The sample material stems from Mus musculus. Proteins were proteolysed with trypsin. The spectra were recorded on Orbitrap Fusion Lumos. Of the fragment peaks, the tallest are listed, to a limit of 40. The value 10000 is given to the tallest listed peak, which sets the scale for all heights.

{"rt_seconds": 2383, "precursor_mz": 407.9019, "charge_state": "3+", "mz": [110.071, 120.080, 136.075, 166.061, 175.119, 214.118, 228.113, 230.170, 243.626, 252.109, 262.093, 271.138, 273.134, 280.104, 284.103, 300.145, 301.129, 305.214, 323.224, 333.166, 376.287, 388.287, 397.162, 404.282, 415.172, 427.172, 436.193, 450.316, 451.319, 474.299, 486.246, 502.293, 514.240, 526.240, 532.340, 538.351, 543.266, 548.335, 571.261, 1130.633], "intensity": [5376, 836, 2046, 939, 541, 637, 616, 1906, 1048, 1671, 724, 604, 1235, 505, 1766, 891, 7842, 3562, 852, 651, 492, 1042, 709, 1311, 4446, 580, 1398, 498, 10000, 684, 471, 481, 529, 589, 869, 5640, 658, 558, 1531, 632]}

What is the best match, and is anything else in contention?
  YHNVGLSK(+304.21) - 0.99

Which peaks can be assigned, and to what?
m/z 451.319: y1
m/z 301.129: b2
m/z 538.351: y2
m/z 110.071: Imm-H
m/z 415.172: b3
m/z 305.214: whole tag
m/z 136.075: Imm-Y
m/z 252.109: internal HN
m/z 571.261: b5
m/z 273.134: a2
m/z 397.162: b3-18
m/z 543.266: a5
m/z 214.118: internal NV
m/z 271.138: internal NVG
m/z 514.240: b4
m/z 486.246: a4

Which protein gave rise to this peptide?
Heterogeneous nuclear ribonucleoprotein D0 (Hnrnpd, Q60668), residues 244 to 251.

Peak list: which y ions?
y1 and y2.

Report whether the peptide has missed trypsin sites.
It has none.

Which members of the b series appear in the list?
b2, b3, b4 and b5.